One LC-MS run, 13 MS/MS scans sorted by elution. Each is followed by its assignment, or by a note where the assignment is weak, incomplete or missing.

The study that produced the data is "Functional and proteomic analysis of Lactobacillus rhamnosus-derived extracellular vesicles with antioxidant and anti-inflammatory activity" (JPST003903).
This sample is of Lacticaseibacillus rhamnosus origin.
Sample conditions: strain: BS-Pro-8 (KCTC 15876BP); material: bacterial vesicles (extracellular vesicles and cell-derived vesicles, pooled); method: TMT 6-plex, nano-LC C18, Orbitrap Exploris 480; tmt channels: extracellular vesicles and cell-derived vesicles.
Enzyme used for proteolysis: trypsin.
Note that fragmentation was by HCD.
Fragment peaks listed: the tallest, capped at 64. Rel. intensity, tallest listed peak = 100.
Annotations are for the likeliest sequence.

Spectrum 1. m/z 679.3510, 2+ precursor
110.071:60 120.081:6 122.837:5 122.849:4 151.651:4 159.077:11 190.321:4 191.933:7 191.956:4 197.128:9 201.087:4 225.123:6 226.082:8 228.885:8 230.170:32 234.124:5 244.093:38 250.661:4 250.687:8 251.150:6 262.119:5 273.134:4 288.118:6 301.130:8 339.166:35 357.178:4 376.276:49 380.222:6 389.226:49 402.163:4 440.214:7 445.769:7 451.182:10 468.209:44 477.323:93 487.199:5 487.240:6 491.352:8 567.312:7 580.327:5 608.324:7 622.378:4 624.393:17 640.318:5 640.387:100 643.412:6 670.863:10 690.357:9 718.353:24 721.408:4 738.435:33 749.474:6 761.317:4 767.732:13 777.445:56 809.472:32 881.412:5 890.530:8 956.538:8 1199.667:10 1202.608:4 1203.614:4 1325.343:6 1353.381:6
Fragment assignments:
120.08,F immonium
159.08,b2
230.17,cleaved tag
288.12,b3
376.28,y1
402.16,b4
477.32,y2
624.39,y3
721.41,y4-NH3
738.44,y4
809.47,y5
956.54,y6
Peptide call: SAENFANFTK[+229.1629]
Certainty: 99%
Molecular formula: C58[13C]4H93N14[15N]O19
Matched intensity: 30%
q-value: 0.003
Stretches of unproven order: S1-A2

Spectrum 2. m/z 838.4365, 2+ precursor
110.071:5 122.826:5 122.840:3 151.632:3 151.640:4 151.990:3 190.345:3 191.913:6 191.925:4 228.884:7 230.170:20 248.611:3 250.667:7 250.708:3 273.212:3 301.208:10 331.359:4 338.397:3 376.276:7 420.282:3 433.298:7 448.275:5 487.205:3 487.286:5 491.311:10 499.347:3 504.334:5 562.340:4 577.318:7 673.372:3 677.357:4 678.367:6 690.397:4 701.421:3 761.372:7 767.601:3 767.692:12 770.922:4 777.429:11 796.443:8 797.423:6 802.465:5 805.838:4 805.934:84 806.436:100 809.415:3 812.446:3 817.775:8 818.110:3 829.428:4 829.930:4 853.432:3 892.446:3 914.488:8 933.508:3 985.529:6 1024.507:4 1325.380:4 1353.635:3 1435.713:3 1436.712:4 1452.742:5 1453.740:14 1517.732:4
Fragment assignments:
230.17,cleaved tag
273.21,a1
301.21,b1
376.28,y1
420.28,a2
433.30,y2
448.28,b2
504.33,y3
577.32,b3
678.37,b4
802.47,y6-CH4SO
805.93,precursor-CH4SO++
806.44,precursor-CH4SO++ isotope
809.42,b5
829.43,precursor-NH3++
829.93,precursor-NH3++ isotope
892.45,b6-H2O
933.51,y7-CH4SO
1024.51,b7
Peptide call: [+229.1629]-AFETMTNM[+15.9949]AGK[+229.1629] isolated at M+1
Certainty: 90%
Molecular formula: C66[13C]8H121N15[15N]2O22S2
Matched intensity: 55%
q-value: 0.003
Stretches of unproven order: T6-N7

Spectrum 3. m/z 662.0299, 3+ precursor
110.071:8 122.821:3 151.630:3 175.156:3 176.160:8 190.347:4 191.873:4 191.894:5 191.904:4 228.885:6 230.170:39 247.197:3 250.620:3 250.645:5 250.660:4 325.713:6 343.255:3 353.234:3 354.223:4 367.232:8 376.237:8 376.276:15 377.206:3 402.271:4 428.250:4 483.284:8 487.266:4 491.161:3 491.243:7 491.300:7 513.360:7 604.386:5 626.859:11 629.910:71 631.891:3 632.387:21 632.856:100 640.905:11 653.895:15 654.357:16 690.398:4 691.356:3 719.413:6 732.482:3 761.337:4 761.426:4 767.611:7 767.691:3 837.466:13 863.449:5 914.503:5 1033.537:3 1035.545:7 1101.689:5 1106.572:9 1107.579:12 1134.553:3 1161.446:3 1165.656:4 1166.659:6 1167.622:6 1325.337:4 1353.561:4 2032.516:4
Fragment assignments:
110.07,H immonium
230.17,cleaved tag
325.71,b4++
367.23,b5-H2O++
376.24,b5++
376.28,y1
483.28,b7++
491.24,y11+++
491.30,y2
513.36,b3
604.39,y3
719.41,y4
1134.55,y8
Peptide call: [+229.1629]-GLLHTVN[+0.9840]GDQDIDK[+229.1629]
Certainty: 90%
Molecular formula: C80[13C]8H144N20[15N]2O29
Matched intensity: 22%
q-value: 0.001
Stretches of unproven order: G1-L3, G8-Q10

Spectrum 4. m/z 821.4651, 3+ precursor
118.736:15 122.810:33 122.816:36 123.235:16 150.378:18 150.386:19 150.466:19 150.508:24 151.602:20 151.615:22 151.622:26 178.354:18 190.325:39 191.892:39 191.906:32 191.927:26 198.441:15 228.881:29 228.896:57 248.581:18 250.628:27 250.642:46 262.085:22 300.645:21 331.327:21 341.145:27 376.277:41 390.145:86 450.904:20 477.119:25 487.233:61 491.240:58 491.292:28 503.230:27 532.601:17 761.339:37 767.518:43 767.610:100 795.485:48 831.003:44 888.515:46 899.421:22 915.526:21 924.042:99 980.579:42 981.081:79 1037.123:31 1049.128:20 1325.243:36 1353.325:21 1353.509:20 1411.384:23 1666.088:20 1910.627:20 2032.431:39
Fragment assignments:
262.09,b2
376.28,y1
390.15,b3
503.23,b4
795.49,y10++
831.00,y11++
888.52,y12++
915.53,y13-NH3++
924.04,y13++
980.58,y14++
981.08,y14++ isotope
1037.12,y15++
Peptide call: M[+15.9949]NQILADATGQTVEQIK[+229.1629]K[+229.1629]
Certainty: 90%
Molecular formula: C100[13C]8H186N26[15N]2O34S
Matched intensity: 32%
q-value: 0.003
Stretches of unproven order: M1-N2, T9-K17

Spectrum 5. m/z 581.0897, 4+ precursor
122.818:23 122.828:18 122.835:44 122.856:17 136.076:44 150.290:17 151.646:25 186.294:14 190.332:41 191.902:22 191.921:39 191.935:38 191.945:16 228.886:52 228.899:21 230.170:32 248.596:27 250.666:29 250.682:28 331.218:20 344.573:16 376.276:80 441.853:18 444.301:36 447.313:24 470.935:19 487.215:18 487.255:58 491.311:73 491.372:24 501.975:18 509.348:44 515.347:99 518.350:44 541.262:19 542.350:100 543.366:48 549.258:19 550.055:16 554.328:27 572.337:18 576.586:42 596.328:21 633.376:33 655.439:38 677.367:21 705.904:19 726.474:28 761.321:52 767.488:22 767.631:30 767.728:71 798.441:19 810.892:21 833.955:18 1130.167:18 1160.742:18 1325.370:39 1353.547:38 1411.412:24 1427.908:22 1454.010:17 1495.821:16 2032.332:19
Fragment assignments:
230.17,cleaved tag
376.28,y1
447.31,y2
470.94,y9+++
518.35,y3
542.35,b4
576.59,precursor-H2O++++
633.38,y4
655.44,b5
705.90,y9++
726.47,b6
798.44,y11++
833.96,y12++
Peptide call: [+229.1629]-VAAAIAANK[+229.1629]PADLDAAK[+229.1629] and an aluminium ion in place of three protons (+23.958 Da), position not fixed by the fragments
Certainty: 90%

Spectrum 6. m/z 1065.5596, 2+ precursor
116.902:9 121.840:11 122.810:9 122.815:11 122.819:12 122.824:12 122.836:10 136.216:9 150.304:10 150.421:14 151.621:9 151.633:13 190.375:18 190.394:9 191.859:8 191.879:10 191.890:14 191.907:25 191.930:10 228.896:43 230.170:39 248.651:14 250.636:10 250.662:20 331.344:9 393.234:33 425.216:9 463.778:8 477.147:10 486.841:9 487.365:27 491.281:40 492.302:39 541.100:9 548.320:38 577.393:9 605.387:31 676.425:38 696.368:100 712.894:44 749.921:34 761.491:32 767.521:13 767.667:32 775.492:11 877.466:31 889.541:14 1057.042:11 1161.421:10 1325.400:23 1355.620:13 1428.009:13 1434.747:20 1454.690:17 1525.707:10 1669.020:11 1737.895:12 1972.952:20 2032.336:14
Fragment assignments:
230.17,cleaved tag
393.23,b1
425.22,y3
492.30,b2
577.39,a3
605.39,b3
676.43,b4
696.37,y6
775.49,b5
889.54,b6
1057.04,precursor-NH3++
1355.62,y12
1434.75,b11
1454.69,y13
Peptide call: [+229.1629]-YVLAVNQNTSN[+0.9840]GTLYSR
Certainty: 99%
Molecular formula: C90[13C]4H149N24[15N]O31
Matched intensity: 34%
Stretches of unproven order: Q7-N11, G12-L14, Y15-R17

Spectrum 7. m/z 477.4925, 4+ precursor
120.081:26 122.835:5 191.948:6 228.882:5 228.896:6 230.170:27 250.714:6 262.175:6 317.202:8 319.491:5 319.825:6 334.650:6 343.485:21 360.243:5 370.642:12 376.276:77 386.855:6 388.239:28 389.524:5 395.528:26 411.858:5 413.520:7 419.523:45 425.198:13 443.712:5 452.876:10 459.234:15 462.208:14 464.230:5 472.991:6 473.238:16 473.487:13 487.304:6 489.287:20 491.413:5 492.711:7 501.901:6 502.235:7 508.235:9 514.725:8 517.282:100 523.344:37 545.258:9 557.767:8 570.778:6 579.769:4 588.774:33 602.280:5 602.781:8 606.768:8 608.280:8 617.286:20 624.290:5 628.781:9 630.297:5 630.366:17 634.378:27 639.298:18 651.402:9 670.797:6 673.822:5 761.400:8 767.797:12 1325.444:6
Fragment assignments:
120.08,F immonium
230.17,cleaved tag
262.18,y2++
317.20,b1
360.24,a2
376.28,y1
388.24,b2
459.23,y5++
472.99,precursor-H2O++++
473.24,precursor-NH3++++
473.49,precursor-NH3++++ isotope
489.29,a3
508.24,y6-NH3++
517.28,b3
523.34,y2
545.26,y7++
579.77,y8-H2O++
588.77,y8++
630.30,y9-H2O++
630.37,b4
634.38,y3-NH3
639.30,y9++
651.40,y3
Peptide call: [+229.1629]-SAEITSGDLDQFK[+229.1629], carrying a calcium ion in place of two protons (+37.947 Da) at an undetermined site
Certainty: 90%

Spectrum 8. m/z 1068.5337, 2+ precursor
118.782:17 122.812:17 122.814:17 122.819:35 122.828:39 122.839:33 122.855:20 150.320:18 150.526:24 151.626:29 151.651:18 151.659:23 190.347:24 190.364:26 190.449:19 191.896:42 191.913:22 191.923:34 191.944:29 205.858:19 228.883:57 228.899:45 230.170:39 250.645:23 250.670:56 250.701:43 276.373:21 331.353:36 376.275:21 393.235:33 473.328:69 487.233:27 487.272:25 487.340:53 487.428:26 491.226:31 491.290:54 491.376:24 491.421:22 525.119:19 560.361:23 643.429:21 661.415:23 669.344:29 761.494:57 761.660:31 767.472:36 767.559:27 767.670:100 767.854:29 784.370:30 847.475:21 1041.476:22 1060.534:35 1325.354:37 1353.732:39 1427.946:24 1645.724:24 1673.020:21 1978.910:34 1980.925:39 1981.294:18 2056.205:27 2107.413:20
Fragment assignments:
230.17,cleaved tag
376.28,y1
393.24,b1
473.33,y2
560.36,y3
661.42,y4
669.34,b3
784.37,b4
847.48,y6
1041.48,b7
1645.72,b13-H2O
Peptide call: [+229.1629]-YFEDEGAFTGETSPK[+229.1629]
Certainty: 90%
Molecular formula: C91[13C]8H144N18[15N]2O32
Matched intensity: 17%
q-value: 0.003
Stretches of unproven order: F2-E3, E5-A7, F8-T9, G10-E11

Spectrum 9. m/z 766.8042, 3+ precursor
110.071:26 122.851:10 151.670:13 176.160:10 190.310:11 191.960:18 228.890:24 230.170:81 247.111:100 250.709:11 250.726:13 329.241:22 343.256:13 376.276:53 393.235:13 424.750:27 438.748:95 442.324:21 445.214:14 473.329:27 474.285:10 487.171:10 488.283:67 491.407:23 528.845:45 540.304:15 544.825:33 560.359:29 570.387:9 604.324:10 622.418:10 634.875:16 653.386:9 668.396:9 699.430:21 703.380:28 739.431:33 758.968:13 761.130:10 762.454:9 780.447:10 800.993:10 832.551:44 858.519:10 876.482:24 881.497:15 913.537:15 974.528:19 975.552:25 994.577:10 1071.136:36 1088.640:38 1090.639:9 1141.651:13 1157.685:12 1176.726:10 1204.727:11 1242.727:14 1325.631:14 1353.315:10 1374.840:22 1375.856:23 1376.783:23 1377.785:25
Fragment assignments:
230.17,cleaved tag
343.26,b1
376.28,y1
473.33,y2
528.85,y5++
699.43,y4
761.13,precursor-NH3+++
858.52,b6
913.54,b13++
1242.73,b10
Peptide call: [+229.1629]-LLTTEAVVADK[+229.1629]PEPK[+229.1629]
Certainty: 45%

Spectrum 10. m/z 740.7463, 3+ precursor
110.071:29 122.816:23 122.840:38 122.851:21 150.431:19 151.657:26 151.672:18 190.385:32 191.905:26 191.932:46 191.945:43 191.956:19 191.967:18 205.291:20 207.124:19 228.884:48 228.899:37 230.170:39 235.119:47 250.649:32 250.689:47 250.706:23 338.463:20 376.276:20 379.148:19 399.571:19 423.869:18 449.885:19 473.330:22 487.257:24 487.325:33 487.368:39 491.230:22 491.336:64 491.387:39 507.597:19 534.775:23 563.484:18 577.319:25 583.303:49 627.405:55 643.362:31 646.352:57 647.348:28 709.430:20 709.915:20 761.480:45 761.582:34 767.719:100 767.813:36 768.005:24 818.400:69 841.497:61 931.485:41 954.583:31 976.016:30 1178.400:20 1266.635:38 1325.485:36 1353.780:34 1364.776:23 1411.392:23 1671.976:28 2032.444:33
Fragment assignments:
110.07,H immonium
230.17,cleaved tag
534.78,y10++
583.30,y11++
643.36,b4
646.35,y6
818.40,y8
841.50,b6
931.49,y9
954.58,b7
1266.64,y12
Peptide call: [+229.1629]-ALDNVVLTPHIGN[+0.9840]ATVEAR
Certainty: 90%
Molecular formula: C94[13C]4H163N26[15N]O31
Matched intensity: 23%
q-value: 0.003
Stretches of unproven order: A1-N4, G12-N13, A14-R19

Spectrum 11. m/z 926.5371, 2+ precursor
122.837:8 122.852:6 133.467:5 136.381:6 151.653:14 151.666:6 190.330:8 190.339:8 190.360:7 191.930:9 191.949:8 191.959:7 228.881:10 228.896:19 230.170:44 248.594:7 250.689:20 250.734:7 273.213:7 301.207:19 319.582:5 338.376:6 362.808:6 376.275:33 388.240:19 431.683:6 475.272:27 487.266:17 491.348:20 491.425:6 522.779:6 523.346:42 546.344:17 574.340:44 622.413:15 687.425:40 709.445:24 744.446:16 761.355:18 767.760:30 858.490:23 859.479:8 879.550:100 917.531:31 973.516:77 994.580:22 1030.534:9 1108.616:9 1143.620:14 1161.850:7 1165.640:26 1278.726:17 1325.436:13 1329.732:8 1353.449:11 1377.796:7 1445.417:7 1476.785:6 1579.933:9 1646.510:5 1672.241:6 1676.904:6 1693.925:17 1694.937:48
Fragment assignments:
230.17,cleaved tag
273.21,a1
301.21,b1
376.28,y1
388.24,b2
475.27,b3
523.35,y2
546.34,a4
574.34,b4
622.41,y3
687.43,b5
709.45,y4
744.45,b6
858.49,b7
879.55,y6
917.53,precursor-H2O++
973.52,b8
994.58,y7
1030.53,b9
1108.62,y8
1143.62,b10
1165.64,y9
1278.73,y10
1329.73,b12
1377.80,y11
1476.79,b13
Peptide call: [+229.1629]-ASSVLGNN[+0.9840]GISVFK[+229.1629]
Certainty: 99%
Molecular formula: C77[13C]8H140N18[15N]2O25
Matched intensity: 63%
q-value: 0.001
Stretches of unproven order: none

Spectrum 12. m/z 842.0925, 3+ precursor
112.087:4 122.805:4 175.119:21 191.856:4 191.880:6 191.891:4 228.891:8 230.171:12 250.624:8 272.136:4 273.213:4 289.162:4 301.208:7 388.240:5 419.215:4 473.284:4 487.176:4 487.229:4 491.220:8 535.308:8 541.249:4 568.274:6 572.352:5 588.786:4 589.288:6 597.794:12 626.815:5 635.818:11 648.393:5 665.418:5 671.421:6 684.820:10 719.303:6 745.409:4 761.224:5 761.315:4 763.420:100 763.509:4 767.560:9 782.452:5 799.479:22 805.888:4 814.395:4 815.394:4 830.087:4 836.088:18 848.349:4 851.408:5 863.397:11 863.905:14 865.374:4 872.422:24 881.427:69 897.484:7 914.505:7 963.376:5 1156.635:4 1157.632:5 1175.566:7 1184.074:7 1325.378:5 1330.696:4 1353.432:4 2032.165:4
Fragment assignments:
112.09,R-NH3 immonium
175.12,y1
230.17,cleaved tag
272.14,y2-NH3
273.21,a1
289.16,y2
301.21,b1
388.24,b2
473.28,y4
535.31,b3
541.25,y9++
568.27,int. PNQLD
572.35,y5
588.79,y10-H2O++
597.79,y10++
648.39,b4
671.42,y6
745.41,b5-H2O
763.42,b5
782.45,y7-NH3
799.48,y7
836.09,precursor-H2O+++
872.42,y15-H2O++
881.43,y15++
897.48,y8-NH3
914.51,y8
1330.70,b10
Peptide call: [+229.1629]-ASFIDPNQLDLEDQVVAINR plus a calcium ion in place of two protons (+37.947 Da), site not determined
Certainty: 90%

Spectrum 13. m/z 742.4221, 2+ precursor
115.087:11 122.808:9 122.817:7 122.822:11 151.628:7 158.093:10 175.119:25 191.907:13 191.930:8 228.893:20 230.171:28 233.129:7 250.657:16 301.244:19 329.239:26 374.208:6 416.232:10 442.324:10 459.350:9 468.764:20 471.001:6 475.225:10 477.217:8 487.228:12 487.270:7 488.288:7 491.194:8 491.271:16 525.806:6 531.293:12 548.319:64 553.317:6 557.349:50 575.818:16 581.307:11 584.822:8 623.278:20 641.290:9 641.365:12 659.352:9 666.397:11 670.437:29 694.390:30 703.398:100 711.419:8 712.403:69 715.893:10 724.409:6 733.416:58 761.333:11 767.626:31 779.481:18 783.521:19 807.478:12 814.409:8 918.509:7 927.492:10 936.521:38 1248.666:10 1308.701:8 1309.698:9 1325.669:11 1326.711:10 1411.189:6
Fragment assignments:
158.09,y1-NH3
175.12,y1
230.17,cleaved tag
301.24,a1
329.24,b1
374.21,int. PYL
442.32,b2
531.29,y4-NH3
548.32,y4
557.35,b3
670.44,b4
733.42,precursor-H2O++
783.52,b5
814.41,y6
918.51,b6-H2O
927.49,y7
936.52,b6
Peptide call: [+229.1629]-VIDLLEPYLR and an aluminium ion in place of three protons (+23.958 Da), position not fixed by the fragments
Certainty: 90%